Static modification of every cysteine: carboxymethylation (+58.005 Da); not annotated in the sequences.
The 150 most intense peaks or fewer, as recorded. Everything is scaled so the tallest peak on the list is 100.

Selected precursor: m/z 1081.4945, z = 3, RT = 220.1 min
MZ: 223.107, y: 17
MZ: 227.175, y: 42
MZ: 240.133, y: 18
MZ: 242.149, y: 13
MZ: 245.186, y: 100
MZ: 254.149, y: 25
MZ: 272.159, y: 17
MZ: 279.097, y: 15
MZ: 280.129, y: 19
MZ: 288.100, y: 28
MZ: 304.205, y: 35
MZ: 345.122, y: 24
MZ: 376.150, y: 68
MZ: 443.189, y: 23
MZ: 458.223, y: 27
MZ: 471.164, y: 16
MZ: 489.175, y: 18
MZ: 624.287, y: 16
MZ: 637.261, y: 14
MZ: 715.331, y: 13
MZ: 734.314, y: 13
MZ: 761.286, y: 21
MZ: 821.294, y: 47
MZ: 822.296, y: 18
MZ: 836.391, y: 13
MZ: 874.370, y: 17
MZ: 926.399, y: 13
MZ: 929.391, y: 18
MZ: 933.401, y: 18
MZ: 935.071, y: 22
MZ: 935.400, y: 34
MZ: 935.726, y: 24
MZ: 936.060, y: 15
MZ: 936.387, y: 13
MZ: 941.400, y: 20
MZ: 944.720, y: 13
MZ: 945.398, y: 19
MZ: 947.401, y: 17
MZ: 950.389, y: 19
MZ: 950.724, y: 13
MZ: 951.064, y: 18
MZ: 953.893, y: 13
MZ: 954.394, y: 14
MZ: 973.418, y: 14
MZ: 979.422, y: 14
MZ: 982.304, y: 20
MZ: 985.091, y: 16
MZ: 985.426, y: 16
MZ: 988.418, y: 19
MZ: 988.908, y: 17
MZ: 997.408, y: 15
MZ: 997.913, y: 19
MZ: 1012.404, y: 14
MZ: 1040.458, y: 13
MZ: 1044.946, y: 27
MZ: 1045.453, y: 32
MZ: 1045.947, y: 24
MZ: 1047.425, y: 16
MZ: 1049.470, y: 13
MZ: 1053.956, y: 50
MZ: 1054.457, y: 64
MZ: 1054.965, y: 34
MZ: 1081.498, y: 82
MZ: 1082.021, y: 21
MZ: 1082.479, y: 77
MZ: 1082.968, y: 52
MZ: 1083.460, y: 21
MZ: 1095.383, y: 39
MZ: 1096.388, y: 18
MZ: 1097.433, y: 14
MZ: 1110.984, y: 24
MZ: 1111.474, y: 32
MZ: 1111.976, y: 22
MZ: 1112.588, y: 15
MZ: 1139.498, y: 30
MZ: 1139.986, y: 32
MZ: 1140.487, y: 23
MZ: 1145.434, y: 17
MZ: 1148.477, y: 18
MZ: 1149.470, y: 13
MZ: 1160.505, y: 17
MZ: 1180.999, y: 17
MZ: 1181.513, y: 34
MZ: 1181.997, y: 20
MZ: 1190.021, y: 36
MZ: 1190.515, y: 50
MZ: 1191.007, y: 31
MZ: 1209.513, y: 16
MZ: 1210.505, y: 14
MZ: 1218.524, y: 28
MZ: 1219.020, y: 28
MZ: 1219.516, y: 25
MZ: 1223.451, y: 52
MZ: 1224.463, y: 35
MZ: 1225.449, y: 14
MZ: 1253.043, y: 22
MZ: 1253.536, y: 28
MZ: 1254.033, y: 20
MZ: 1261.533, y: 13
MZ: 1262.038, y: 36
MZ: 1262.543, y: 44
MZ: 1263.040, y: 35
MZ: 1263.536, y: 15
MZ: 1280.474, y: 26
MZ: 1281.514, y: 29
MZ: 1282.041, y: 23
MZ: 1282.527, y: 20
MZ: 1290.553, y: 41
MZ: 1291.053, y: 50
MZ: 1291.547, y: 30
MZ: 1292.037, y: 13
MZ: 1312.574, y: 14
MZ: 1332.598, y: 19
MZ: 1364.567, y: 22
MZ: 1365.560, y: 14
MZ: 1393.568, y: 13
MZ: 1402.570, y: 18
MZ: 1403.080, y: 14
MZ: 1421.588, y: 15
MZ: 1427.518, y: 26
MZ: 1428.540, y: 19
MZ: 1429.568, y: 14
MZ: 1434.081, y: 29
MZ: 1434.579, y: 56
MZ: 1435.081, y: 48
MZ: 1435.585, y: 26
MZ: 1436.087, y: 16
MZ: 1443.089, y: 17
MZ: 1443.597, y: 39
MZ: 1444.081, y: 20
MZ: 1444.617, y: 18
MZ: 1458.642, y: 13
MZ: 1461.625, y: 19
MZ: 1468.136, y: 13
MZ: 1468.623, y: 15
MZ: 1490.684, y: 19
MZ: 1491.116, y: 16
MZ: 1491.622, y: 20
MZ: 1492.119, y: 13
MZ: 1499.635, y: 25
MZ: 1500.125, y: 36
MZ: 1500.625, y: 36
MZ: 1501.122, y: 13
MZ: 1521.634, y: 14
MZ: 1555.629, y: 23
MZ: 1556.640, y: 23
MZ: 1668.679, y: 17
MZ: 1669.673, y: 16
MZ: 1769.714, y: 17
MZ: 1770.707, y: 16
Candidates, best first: {"KEAESCDCLQGFQLTHSLGGGTGSGM[+15.9949]GTLLI": 0.99}
Calculated monoisotopic mass: 3241.4577 Da
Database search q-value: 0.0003
Neutral mass: 3241.462 Da
Fragment ions: y2 (245.186), b4 (458.223), b7 (821.294), b8 (982.304), b9 (1095.383), b10 (1223.451), b11 (1280.474), b12 (1427.518), b13 (1555.629), b14 (1668.679), b15 (1769.714), b16^2 (953.893), b17^2 (997.408), b18^2 (1053.956), b20^2 (1110.984), b21^2 (1139.498), b22^2 (1190.021), b23^2 (1218.524), b24^2 (1262.038), b25^2 (1290.553), b28^2 (1443.089), b29^2 (1499.635), y2-H2O (227.175), b2-H2O (240.133), b6-NH3^2 (345.122), b16-NH3^2 (945.398), b17-H2O^2 (988.418), b17-NH3^2 (988.908), b18-H2O^2 (1044.946), b22-H2O^2 (1180.999), b22-NH3^2 (1181.513), b23-H2O^2 (1209.513), b24-H2O^2 (1253.043), b25-NH3^2 (1282.041), b28-H2O^2 (1434.081), b28-NH3^2 (1434.579), b29-NH3^2 (1491.116), internal LQ (242.149), internal GTL-H2O (254.149), internal GTL (272.159), b7+i (822.296), b16^2+i (954.394), b17^2+i (997.913), b18-H2O^2+i (1045.453), b18-H2O^2+2i (1045.947), b18^2+i (1054.457), b18^2+2i (1054.965), b9+i (1096.388), b22^2+i (1190.515), b22^2+2i (1191.007), b23^2+i (1219.020), b23^2+2i (1219.516), b10+i (1224.463), b24-H2O^2+i (1253.536), b24-H2O^2+2i (1254.033), b24^2+i (1262.543), b24^2+2i (1263.040), b24^2+3i (1263.536), b25^2+i (1291.053), b25^2+2i (1291.547), b25^2+3i (1292.037), b28-NH3^2+i (1435.081), b28-NH3^2+2i (1435.585), b28-NH3^2+3i (1436.087), b28^2+i (1443.597), b29-NH3^2+i (1491.622), b29-NH3^2+2i (1492.119), b29^2+i (1500.125), b29^2+2i (1500.625), b29^2+3i (1501.122), b13+i (1556.640), b14+i (1669.673), b15+i (1770.707)

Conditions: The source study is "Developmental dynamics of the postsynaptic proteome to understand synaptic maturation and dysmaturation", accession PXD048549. The study covers Callithrix jacchus and Mus musculus. The study tracks how the protein composition of the postsynaptic density changes during brain development in mice (2 to 12 weeks) and common marmosets (0 to 24 months) using label-free proteomics of purified postsynaptic density fractions. This dataset holds a single marmoset brain run, so it supports no within-dataset comparison. The sample: health: normal; time: adult; extract: postsynaptic density fraction. Enzymatic digestion was performed using trypsin. How were the spectra acquired? On Q Exactive HF-X, using HCD.